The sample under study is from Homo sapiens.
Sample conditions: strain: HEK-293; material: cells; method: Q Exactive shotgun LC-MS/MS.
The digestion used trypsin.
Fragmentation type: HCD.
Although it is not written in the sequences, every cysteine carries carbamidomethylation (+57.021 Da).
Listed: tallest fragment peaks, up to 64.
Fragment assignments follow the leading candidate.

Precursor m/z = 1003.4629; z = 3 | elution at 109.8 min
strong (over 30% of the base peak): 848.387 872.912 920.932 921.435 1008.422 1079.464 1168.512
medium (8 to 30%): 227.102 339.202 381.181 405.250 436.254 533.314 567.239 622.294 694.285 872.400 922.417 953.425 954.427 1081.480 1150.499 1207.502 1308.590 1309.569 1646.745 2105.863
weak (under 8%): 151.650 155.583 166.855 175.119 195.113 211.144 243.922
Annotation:
  175.119 y1
  195.113 int. PP
  211.144 int. PL
  227.102 int. PE
  339.202 int. PLQ
  381.181 b4
  405.250 int. PPPL
  436.254 int. PPLQ
  567.239 b6
  622.294 y5
  848.387 y7
  872.400 y15^2
  920.932 y16^2
  921.435 y16^2 iso1
  953.425 b10
  954.427 b10 iso1
  1008.422 y8
  1079.464 y9
  1150.499 b12-H2O
  1168.512 b12
  1207.502 y10
  1308.590 y11
  1646.745 y14
Top candidate: PGPEGEGSLESQPPPLQTQACPESSCLR
Certainty: probable, 90%
Molecular formula: C124H198N36O47S2; Calculated monoisotopic mass: 3007.3652 Da; Precursor error: +0.6 ppm; Intensity explained: 80%; Cleavages seen: 13 of 27; Measured neutral mass: 3007.367 Da; Stretches of unproven order: P1-E4, G5-E6, G7-E10, S11-Q12, P15-Q17, P22-E23, S24-L27